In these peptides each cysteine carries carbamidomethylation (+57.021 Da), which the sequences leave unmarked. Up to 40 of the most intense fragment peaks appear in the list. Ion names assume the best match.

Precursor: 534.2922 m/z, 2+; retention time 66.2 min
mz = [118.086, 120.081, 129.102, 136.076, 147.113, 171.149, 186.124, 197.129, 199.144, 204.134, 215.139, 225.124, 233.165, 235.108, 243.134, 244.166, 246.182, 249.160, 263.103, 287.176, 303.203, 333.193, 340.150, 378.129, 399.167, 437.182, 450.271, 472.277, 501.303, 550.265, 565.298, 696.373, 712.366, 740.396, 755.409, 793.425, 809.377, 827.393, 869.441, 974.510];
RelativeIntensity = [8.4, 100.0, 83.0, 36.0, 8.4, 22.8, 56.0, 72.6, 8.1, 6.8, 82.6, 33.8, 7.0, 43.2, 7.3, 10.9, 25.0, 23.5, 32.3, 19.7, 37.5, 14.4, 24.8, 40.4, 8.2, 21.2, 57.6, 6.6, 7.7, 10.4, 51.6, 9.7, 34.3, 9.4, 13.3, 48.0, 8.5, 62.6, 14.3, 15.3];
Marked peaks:
y1 147.113
y6 740.396
y7 869.441
b2 199.144
y1-18 129.102
a2 171.149
immonium F 120.081
First choice: VVEFFDLAK
Match confidence: toss-up, 50%
Not ruled out: other - toss-up, 50%
Precursor neutral mass: 1066.570 Da

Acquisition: Digest: trypsin. For these measurements the instrument was Orbitrap Exploris 480.